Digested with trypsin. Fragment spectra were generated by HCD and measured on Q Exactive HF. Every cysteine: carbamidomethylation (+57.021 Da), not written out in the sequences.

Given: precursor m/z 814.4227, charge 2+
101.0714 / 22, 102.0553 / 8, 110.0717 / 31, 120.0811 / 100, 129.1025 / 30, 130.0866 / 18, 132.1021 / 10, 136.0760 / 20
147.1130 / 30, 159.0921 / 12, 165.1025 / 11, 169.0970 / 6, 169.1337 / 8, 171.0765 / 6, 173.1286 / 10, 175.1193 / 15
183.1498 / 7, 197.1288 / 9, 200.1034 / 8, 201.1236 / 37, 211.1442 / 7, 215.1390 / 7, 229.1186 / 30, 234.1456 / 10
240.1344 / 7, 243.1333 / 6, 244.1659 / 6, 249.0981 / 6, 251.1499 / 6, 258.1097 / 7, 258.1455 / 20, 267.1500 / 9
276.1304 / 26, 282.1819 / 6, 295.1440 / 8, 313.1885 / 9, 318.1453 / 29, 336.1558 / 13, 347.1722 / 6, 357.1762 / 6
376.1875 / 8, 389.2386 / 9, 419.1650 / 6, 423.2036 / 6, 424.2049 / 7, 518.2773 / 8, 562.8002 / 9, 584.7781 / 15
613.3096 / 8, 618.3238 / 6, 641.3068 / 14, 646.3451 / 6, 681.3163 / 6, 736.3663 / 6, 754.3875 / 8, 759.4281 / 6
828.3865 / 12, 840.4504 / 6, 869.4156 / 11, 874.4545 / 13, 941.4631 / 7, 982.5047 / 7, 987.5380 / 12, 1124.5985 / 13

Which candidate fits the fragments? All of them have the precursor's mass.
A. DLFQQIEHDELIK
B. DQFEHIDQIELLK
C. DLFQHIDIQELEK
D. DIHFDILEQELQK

Result: C, DLFQHIDIQELEK. Ion matches (b and y): 5 for A, 1 for B, 15 for C and 2 for D.

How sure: very high, 99%
Labelled peaks:
147.11: y1
389.24: y3
518.28: y4
646.35: y5
759.43: y6
874.45: y7
987.54: y8
1124.60: y9
562.80: y9++
229.12: b2
376.19: b3
641.31: b5
754.39: b6
869.42: b7
982.50: b8
129.10: y1-H2O
130.09: y1-NH3
258.15: y2-H2O
618.32: y10-NH3++
201.12: a2
613.31: a5
215.14: int(EL-CO)
243.13: int(EL)
251.15: int(HI)
258.11: int(QE)
357.18: int(DIQ)
101.07: immonium Q
102.06: immonium E
110.07: immonium H
120.08: immonium F